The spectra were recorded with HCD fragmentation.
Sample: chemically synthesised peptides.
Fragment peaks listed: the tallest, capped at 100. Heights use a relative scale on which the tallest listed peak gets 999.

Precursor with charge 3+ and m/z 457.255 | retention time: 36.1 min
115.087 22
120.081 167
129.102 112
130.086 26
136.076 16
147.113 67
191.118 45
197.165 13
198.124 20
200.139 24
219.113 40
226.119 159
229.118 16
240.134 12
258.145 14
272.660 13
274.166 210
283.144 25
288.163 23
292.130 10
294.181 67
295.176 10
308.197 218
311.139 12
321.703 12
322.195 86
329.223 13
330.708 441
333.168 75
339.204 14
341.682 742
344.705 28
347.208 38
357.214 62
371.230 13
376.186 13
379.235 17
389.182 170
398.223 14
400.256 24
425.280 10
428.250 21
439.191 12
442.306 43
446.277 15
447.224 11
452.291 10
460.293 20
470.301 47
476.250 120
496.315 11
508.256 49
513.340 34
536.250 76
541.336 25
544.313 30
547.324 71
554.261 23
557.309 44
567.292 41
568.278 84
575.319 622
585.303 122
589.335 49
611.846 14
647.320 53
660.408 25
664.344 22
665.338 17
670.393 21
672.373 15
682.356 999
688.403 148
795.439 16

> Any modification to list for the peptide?
No, none.

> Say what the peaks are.
  147.113 y1 +K
  294.181 y2 +F
  585.303 y4 +QY
  682.356 y5 +P
  341.682 y5++
  795.439 y6 +L
  398.223 y6++
  611.846 y10++
  219.113 b2 +FA
  347.208 b3 +K
  476.250 b4 +E
  575.319 b5 +V
  288.163 b5++
  688.403 b6 +L
  344.705 b6++
  129.102 y1-H2O
  130.086 y1-NH3
  567.292 y4-H2O
  568.278 y4-NH3
  333.168 y5-NH3++
  557.309 b5-H2O
  670.393 b6-H2O
  191.118 a2
  547.324 a5
  660.408 a6
  198.124 internal PQ-CO
  200.139 internal AK
  226.119 internal PQ
  229.118 internal EV
  240.134 internal KE-H2O
  258.145 internal KE
  283.144 internal YF-CO
  292.130 internal QY
  311.139 internal YF
  339.204 internal LPQ
  357.214 internal KEV
  389.182 internal PQY
  428.250 internal AKEV
  536.250 internal PQYF
  120.081 imm. F
  136.076 imm. Y

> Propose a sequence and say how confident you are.
  FAKEVLPQYFK [99%]

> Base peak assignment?
The peak at m/z 682.356 comes from y5, that is, the last 5 residues (PQYFK), charge 1+.